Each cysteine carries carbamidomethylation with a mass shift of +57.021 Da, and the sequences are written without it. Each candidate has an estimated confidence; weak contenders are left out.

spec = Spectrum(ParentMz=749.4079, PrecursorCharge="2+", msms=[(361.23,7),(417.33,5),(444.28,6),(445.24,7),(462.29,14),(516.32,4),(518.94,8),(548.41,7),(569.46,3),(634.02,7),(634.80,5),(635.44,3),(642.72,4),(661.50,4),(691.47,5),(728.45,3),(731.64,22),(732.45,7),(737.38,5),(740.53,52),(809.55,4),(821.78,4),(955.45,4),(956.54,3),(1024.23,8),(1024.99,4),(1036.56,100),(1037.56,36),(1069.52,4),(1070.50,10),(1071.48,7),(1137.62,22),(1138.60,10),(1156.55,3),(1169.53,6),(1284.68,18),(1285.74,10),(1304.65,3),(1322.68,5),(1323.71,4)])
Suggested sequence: VNFTPDYIFLLR (confidence 0.99)
PTMs: none | Formula: C73H108N16O18 | Calculated mass: 1496.8028 Da | Cleavages seen: 6 of 11 | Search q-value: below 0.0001
Identified fragments:
m/z 548.41: y4
m/z 661.50: y5
m/z 1036.56: y8
m/z 518.94: y8^2
m/z 1137.62: y9
m/z 569.46: y9^2
m/z 1284.68: y10
m/z 361.23: b3
m/z 462.29: b4
m/z 1323.71: b11
m/z 444.28: b4-H2O
m/z 445.24: b4-NH3
m/z 1069.52: a9
m/z 740.53: precursor-H2O^2
m/z 1037.56: y8+i
m/z 1138.60: y9+i
m/z 1285.74: y10+i

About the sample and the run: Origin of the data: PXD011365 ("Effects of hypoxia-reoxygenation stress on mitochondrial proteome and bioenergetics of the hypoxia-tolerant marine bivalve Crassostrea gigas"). The specimen is from Magallana gigas. Sample conditions: material: gill mitochondria; extract: phosphoprotein-enriched mitochondrial proteins. Peptides were generated by digestion with trypsin. Fragment tolerance: 0.5 m/z.